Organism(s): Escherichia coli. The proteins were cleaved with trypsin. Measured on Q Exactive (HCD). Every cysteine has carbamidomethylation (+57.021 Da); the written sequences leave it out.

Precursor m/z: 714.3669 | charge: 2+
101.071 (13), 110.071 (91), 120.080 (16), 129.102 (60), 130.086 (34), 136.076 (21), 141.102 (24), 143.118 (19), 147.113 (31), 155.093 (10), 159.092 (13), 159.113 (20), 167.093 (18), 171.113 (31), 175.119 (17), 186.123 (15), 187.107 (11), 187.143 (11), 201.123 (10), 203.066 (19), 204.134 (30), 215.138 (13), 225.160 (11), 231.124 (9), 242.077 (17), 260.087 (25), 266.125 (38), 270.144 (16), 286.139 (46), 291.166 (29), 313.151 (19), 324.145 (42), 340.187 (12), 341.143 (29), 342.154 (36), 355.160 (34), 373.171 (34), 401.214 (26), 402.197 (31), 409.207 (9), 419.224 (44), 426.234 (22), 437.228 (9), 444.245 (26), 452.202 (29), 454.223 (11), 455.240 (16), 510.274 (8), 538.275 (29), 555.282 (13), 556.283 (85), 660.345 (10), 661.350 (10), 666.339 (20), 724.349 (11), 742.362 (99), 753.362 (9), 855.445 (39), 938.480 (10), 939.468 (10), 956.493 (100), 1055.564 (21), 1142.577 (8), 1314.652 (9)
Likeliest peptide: LGDSVTIWHQSGK, probability 99%
PTMs: none
Chemical formula: C63H98N18O20
Mass error: -0.9 ppm
Intensity explained: 75%
Protein match: UDP-N-acetylglucosamine--N-acetylmuramyl-(pentapeptide) pyrophosphoryl-undecaprenol N-acetylglucosamine transferase (murG, Q8X9Y8)
Protein's organism: Escherichia coli
Observed mass: 1426.719 Da
Fragment assignments:
101.071 13 imm. Q
110.071 91 imm. H
120.080 16 ?
129.102 60 y1-H2O
130.086 34 y1-NH3
136.076 21 ?
141.102 24 ?
143.118 19 a2
147.113 31 y1
155.093 10 ?
159.092 13 imm. W
159.113 20 ?
167.093 18 ?
171.113 31 b2
175.119 17 ?
186.123 15 y2-H2O
187.107 11 y2-NH3
187.143 11 int TI-CO
201.123 10 int VT
203.066 19 int DS
204.134 30 y2
215.138 13 int TI
225.160 11 ?
231.124 9 ?
242.077 17 int GDS-H2O
260.087 25 int GDS
266.125 38 int HQ
270.144 16 ?
286.139 46 b3
291.166 29 y3
313.151 19 ?
324.145 42 int WH
340.187 12 ?
341.143 29 ?
342.154 36 ?
355.160 34 b4-H2O
373.171 34 b4
401.214 26 y4-H2O
402.197 31 y4-NH3
409.207 9 ?
419.224 44 y4
426.234 22 ?
437.228 9 int IWH
444.245 26 ?
452.202 29 int WHQ
454.223 11 ?
455.240 16 ?
510.274 8 ?
538.275 29 y5-H2O
555.282 13 b6-H2O
556.283 85 y5
660.345 10 ?
661.350 10 ?
666.339 20 ?
724.349 11 y6-H2O
742.362 99 y6
753.362 9 ?
855.445 39 y7
938.480 10 y8-H2O
939.468 10 y8-NH3
956.493 100 y8
1055.564 21 y9
1142.577 8 ?
1314.652 9 y12